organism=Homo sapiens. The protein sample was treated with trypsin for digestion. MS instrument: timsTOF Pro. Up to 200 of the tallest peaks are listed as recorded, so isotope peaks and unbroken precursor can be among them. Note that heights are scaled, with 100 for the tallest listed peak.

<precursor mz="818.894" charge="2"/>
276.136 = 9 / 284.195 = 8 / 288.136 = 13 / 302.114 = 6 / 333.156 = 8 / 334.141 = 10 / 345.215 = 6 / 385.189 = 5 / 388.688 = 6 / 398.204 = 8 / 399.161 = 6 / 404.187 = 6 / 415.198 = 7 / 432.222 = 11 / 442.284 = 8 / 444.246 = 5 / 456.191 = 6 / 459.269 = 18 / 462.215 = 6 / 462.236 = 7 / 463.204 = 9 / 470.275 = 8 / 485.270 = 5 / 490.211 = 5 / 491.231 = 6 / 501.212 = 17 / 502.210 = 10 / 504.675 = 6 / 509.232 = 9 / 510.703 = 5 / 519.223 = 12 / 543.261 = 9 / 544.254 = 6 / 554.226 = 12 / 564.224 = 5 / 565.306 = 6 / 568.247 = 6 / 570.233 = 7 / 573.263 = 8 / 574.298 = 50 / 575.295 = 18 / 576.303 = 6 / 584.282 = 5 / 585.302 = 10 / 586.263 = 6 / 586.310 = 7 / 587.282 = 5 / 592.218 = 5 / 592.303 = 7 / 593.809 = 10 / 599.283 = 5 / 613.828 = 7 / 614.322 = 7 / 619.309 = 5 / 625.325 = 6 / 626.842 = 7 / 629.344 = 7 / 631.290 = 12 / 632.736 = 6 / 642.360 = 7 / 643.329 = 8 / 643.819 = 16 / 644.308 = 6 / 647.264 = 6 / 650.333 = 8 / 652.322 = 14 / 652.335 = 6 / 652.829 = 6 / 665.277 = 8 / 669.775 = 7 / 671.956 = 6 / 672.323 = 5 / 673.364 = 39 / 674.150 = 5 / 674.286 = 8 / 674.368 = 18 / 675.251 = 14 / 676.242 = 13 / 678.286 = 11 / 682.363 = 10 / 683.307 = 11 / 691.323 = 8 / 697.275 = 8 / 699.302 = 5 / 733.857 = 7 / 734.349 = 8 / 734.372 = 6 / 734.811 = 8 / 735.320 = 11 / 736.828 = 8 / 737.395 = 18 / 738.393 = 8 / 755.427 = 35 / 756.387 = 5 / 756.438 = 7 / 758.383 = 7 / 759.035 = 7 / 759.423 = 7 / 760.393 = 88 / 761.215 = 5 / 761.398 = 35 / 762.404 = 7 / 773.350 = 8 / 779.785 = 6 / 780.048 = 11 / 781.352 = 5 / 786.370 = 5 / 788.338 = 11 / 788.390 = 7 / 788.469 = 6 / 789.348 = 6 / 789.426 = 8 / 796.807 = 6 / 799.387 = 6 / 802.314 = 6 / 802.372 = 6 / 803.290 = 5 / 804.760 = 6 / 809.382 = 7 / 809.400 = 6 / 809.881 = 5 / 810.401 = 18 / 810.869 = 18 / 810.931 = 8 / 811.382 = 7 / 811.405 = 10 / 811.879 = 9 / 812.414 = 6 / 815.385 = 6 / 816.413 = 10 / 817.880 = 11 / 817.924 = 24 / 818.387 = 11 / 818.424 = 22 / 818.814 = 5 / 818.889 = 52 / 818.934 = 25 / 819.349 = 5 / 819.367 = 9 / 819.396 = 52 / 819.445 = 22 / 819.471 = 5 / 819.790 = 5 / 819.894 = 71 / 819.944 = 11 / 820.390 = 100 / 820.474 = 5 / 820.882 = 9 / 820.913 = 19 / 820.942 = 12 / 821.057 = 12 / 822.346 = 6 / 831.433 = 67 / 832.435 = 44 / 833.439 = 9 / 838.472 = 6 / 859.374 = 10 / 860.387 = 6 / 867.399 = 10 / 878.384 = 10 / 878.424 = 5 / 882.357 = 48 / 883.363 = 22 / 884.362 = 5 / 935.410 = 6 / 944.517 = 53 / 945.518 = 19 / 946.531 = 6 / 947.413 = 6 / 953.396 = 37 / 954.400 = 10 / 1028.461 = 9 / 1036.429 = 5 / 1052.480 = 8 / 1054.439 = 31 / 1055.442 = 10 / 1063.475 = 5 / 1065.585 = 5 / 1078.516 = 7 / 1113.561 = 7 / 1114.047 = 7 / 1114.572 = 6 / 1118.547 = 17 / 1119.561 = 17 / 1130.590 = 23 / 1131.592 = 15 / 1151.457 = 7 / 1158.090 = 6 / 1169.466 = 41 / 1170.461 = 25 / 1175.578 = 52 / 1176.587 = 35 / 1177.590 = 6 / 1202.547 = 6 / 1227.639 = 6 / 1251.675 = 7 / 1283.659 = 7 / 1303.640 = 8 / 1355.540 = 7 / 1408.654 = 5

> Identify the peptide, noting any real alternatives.
EGFQGC(+71.04)LASVDLNGR [almost certain]

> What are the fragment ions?
y4: 459.269
y5: 574.298
y6: 673.364
y7: 760.393
y8: 831.433
y9: 944.517
y10: 1118.547
y11: 1175.578
y12: 1303.640
y12^2: 652.322
b3: 334.141
b5: 519.223
b10: 1063.475
y12-H2O^2: 643.329
y12-NH3^2: 643.819
b5-H2O: 501.212
b6-H2O: 675.251
b6-NH3: 676.242
b7-H2O: 788.338
b8-H2O: 859.374
precursor^2: 818.889
internal GFQ: 333.156
y12^2 13C: 652.829
y6 13C: 674.368
y7 13C: 761.398
y7 13C2: 762.404
b7-H2O 13C: 789.348
y8 13C: 832.435
y8 13C2: 833.439
y9 13C: 945.518
y11 13C: 1176.587
y11 13C2: 1177.590

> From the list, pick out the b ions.
b3, b5 and b10.

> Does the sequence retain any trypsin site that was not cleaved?
No.

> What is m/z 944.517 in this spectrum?
The signal at m/z 944.517 is annotated y9: the last 9 residues (LASVDLNGR), charge 1+.

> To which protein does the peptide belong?
Neurexin-1 (NRXN1, Q9ULB1), residues 1047 to 1061.